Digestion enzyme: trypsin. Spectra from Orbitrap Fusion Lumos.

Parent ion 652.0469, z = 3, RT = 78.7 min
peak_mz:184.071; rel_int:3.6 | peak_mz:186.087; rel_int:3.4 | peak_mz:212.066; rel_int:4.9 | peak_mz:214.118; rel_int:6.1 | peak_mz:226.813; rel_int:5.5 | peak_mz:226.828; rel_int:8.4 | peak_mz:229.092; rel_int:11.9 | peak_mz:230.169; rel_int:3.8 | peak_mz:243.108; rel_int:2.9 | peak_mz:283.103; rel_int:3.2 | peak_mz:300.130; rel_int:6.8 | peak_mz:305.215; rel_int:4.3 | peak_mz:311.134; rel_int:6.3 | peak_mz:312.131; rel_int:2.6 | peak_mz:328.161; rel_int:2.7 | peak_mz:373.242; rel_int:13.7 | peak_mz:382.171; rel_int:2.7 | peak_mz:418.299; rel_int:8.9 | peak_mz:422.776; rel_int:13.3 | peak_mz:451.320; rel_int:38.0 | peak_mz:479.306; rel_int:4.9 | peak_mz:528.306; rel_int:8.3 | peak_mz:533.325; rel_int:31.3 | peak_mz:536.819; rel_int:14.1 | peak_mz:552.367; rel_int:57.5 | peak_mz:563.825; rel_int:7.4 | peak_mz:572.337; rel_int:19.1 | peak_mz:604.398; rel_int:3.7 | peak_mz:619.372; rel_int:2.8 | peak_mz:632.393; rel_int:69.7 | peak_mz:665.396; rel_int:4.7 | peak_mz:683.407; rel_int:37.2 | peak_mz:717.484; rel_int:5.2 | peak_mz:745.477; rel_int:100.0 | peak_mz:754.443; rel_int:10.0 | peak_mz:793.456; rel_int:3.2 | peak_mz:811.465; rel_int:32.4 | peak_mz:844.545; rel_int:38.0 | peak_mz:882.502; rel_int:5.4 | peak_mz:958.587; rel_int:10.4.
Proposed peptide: [TMTpro]-IDVLVNNAGAMTK[TMTpro]
Assignment confidence: 0.99
PTMs: a TMTpro tag on the N-terminus and a TMTpro tag on K13
Elemental formula: C73[13C]14H150N18[15N]4O25S
Precursor error: -1.3 ppm
Stretches of unproven order: none
Assignments: 451.320 -> y1, 552.367 -> y2, 683.407 -> y3, 754.443 -> y4, 811.465 -> y5, 882.502 -> y6, 418.299 -> b1, 533.325 -> b2, 632.393 -> b3, 745.477 -> b4, 844.545 -> b5, 958.587 -> b6, 665.396 -> y3-H2O, 793.456 -> y5-H2O, 604.398 -> a3, 717.484 -> a4, 186.087 -> internal-NA, 214.118 -> internal-VN, 229.092 -> internal-NN, 243.108 -> internal-NAG, 300.130 -> internal-NNA, 328.161 -> internal-VNN, 305.215 -> tag ion